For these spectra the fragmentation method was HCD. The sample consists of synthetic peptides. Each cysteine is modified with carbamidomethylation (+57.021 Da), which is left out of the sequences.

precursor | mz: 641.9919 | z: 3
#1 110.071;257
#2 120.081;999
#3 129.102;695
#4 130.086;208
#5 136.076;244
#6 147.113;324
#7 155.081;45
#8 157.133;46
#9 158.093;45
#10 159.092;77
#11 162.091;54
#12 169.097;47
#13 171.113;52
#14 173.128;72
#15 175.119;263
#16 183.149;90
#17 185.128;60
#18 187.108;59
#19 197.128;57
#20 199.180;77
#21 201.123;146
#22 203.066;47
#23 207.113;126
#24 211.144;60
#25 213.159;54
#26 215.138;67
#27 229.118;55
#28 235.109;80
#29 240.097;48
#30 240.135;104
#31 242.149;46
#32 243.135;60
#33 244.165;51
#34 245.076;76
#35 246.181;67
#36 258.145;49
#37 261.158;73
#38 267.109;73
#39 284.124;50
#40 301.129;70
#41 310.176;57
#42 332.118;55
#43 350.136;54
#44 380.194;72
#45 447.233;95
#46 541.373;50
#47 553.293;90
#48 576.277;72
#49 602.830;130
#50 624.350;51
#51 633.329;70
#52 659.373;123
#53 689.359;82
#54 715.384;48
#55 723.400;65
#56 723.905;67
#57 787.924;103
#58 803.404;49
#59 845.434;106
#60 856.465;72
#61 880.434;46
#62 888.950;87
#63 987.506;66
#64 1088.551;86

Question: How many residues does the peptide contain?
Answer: It has 16 residues.

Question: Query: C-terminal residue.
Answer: R, arginine.

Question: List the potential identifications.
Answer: FSDEQLVTMSVRELNR
Estimated probability: 99%
Other candidates: -

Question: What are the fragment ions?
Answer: F immonium 120.08, y1-NH3 158.09, y1 175.12, a2 207.11, b2 235.11, b3 350.14, y9++ 553.29, y10++ 602.83, y11++ 659.37, y12++ 723.40, y12++ isotope 723.91, y13++ 787.92, y14++ 845.43, y7-NH3 856.47, y15-NH3++ 880.43, y15++ 888.95, y8-NH3 987.51, y9-NH3 1088.55

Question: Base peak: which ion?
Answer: m/z 120.081 is F immonium: the immonium ion of phenylalanine.

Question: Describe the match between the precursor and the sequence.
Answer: That is an error of +1.0 ppm, since the calculated m/z is 641.9913.